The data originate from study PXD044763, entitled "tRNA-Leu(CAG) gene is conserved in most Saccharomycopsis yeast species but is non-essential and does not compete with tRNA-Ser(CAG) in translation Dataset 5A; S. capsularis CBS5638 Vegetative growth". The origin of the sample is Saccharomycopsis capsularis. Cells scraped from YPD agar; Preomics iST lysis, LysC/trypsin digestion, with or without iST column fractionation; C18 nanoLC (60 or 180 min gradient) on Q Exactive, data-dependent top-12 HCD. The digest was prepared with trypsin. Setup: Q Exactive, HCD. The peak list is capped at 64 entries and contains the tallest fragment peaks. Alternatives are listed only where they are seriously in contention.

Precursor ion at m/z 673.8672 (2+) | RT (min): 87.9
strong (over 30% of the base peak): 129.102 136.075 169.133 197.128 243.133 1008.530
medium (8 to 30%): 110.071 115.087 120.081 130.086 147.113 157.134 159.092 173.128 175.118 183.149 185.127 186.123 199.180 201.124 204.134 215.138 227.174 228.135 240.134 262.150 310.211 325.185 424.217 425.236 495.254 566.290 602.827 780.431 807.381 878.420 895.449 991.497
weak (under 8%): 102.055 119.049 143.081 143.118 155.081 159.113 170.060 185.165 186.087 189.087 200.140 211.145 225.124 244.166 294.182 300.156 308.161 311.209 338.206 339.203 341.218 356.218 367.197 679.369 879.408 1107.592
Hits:
1. AAPVIDTLAAGYGK (confident, 99%)
Modifications: none
Chemical formula: C61H99N15O19
Intensity explained: 41%
Bonds covered: 12 of 13
Protein: 60S ribosomal protein L28 (DASC09_047470, A0AAV5QRA4)
Protein positions: 98-111
Cleavage: one end was not made by the enzyme
Fragment matches:
m/z 147.11: y(1)
m/z 204.13: y(2)
m/z 367.20: y(3)
m/z 424.22: y(4)
m/z 495.25: y(5)
m/z 566.29: y(6)
m/z 679.37: y(7)
m/z 780.43: y(8)
m/z 895.45: y(9)
m/z 1008.53: y(10)
m/z 1107.59: y(11)
m/z 602.83: y(12)^2
m/z 143.08: b(2)
m/z 240.13: b(3)
m/z 339.20: b(4)
m/z 129.10: y(1)-18
m/z 130.09: y(1)-17
m/z 186.12: y(2)-18
m/z 878.42: y(9)-17
m/z 991.50: y(10)-17
m/z 115.09: a(2)
m/z 311.21: a(4)
m/z 310.21: internal-PVI
m/z 425.24: internal-PVID
m/z 136.08: Imm-Y